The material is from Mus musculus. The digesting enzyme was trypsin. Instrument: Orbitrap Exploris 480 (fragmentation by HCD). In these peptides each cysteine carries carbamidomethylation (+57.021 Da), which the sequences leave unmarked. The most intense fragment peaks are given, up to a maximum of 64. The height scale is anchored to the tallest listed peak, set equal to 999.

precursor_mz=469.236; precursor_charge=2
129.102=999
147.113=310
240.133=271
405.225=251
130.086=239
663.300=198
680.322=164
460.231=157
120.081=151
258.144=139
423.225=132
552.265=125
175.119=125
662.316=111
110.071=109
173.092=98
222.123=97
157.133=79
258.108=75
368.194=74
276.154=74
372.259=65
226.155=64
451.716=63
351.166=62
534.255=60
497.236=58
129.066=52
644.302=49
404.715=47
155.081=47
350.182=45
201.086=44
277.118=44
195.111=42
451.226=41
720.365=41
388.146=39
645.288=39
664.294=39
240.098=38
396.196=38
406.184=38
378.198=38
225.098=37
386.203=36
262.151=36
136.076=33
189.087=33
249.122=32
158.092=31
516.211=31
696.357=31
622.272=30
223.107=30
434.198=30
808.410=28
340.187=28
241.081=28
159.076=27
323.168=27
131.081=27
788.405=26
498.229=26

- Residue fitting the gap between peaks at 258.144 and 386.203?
  The peaks are 128.059 apart, matching glutamine (Q) with residue mass 128.059.

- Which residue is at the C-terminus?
  Lysine (K)

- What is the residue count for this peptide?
  7 amino acid residues.

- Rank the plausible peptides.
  {"EKQEFEK": "very strong, 99%"}

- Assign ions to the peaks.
  147.11 -> y1 | 276.15 -> y2 | 423.23 -> y3 | 552.27 -> y4 | 680.32 -> y5 | 808.41 -> y6 | 404.72 -> y6 2+ | 258.14 -> b2 | 386.20 -> b3 | 662.32 -> b5 | 129.10 -> y1-H2O | 130.09 -> y1-NH3 | 534.26 -> y4-H2O | 663.30 -> y5-NH3 | 396.20 -> y6-NH3 2+ | 240.13 -> b2-H2O | 368.19 -> b3-H2O | 497.24 -> b4-H2O | 249.12 -> b4-H2O 2+ | 644.30 -> b5-H2O | 645.29 -> b5-NH3 | 460.23 -> p-H2O 2+ | 240.10 -> internal-QE-H2O | 258.11 -> internal-QE | 277.12 -> internal-EF | 120.08 -> immonium F

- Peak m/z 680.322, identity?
  The identity of the m/z 680.322 peak is y5: the last 5 residues (QEFEK), charge 1+.